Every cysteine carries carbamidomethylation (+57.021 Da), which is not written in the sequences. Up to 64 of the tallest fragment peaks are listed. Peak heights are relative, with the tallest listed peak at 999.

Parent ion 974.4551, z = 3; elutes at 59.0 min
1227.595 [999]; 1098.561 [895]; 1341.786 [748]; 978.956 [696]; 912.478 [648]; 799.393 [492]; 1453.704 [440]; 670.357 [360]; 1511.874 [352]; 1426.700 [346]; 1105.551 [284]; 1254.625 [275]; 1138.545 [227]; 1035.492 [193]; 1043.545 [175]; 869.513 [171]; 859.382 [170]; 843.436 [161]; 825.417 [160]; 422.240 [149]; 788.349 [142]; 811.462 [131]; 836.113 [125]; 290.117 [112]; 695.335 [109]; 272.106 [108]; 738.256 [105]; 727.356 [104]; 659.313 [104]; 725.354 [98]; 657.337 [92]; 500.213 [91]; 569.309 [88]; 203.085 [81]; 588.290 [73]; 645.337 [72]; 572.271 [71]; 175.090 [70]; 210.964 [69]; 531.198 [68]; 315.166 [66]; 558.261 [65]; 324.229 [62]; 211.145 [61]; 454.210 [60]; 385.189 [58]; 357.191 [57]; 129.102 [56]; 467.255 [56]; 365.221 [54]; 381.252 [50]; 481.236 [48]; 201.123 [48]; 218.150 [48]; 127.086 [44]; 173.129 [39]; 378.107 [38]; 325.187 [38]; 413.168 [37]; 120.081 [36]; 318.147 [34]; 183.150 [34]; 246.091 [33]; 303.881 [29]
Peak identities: 120.08 (Imm-F), 129.10 (y1-18), 175.09 (a2), 201.12 (y2-17), 203.09 (b2), 218.15 (y2), 272.11 (b3-18), 290.12 (b3), 315.17 (internal SLN), 365.22 (y3), 385.19 (b4-18), 422.24 (y4), 500.21 (b5-17), 569.31 (y5), 670.36 (y6), 799.39 (y7), 912.48 (y8), 978.96 (y17^2+), 1098.56 (y9), 1227.60 (y10)
Proposed peptides: {"AMSLNM[Oxidation]GMLASNEEAKEWIETFGFAK": 0.50, "AMSLNMGM[Oxidation]LASNEEAKEWIETFGFAK": 0.50}
Same sequence; the site is what is uncertain.
Measured neutral mass: 2920.343 Da

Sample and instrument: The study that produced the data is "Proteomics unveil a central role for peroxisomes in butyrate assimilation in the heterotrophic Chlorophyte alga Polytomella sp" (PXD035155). Sample from Polytomella sp. SAG 198.80. Sample conditions: strain: SAG 198.80; material: cells; medium: HBP medium with butyrate (1 gC/L); time: exponential growth phase. Protein digestion was performed with trypsin. The instrument used was Q Exactive HF.